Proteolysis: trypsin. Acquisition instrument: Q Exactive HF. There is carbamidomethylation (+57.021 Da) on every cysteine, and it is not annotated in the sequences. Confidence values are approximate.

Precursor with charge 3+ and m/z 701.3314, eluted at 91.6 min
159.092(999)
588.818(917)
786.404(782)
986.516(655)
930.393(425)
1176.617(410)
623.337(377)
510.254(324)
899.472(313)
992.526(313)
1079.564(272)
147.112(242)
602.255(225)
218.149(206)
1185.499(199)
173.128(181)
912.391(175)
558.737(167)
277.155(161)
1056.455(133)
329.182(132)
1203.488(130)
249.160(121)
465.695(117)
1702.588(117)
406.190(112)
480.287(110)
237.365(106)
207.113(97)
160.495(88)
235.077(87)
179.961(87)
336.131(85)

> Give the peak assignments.
147.112 → y1+ +K
218.149 → y2+ +A
510.254 → y4+ +YE
623.337 → y5+ +L
786.404 → y6+ +Y
899.472 → y7+ +I
986.516 → y8+ +S
930.393 → b8+
465.695 → b8++
558.737 → b9++ +W
1203.488 → b10+ +S
602.255 → b10++
329.182 → y3-H2O+
912.391 → b8-H2O+
1185.499 → b10-H2O+
249.160 → int. IY-CO
277.155 → int. IY
159.092 → Imm-W

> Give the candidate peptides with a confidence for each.
#1 KFDHEDSAWSIYLYEAK: 0.99

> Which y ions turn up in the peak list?
y1, y2, y4, y5, y6, y7 and y8.

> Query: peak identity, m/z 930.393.
m/z 930.393 = b8+; the first 8 residues (KFDHEDSA), charge 1+.

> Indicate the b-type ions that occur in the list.
b8, b9 and b10.

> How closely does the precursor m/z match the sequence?
The calculated m/z equals 701.3337; accordingly, the error equals -3.3 ppm.